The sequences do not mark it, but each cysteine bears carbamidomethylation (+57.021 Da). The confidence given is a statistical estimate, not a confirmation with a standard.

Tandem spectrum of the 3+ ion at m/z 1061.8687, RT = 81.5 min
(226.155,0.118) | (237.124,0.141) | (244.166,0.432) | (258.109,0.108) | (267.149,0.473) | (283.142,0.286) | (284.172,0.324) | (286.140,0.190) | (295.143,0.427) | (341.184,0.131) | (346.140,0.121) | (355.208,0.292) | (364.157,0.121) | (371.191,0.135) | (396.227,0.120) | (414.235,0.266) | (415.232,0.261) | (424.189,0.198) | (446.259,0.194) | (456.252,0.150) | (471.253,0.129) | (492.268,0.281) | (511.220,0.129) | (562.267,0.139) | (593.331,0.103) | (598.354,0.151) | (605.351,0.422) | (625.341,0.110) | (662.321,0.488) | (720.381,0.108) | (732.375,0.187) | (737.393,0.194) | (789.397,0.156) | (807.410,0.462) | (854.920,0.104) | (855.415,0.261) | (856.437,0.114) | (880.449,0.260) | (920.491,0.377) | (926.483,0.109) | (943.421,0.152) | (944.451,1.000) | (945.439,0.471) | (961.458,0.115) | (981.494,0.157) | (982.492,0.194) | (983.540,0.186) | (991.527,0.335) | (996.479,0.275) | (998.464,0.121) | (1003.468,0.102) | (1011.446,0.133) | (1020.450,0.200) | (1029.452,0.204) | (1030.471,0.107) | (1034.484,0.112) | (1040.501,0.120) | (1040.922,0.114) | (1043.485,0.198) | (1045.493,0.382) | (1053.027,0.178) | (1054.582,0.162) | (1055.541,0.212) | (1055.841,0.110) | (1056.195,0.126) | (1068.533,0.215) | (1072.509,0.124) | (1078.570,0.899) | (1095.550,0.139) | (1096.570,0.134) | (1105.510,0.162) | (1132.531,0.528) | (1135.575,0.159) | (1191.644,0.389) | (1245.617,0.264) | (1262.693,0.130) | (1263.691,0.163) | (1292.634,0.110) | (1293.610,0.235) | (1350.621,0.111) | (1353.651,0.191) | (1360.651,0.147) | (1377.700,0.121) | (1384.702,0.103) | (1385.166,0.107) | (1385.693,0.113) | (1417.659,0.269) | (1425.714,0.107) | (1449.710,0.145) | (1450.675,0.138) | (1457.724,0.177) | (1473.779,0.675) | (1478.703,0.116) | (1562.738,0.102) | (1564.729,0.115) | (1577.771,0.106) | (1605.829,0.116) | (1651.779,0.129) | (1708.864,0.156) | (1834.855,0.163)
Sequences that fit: none found

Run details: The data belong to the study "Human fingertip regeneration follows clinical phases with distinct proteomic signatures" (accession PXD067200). Source species: Homo sapiens. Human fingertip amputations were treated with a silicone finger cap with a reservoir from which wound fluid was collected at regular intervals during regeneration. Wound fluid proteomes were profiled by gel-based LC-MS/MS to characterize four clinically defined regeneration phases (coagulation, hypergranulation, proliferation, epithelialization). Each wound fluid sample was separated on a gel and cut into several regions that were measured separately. Sample conditions: material: wound fluid; clinical group: fingertip amputation wound; treatment: silicone finger cap. Peptides were generated by digestion with trypsin. Mass spectrometer used: Q Exactive HF.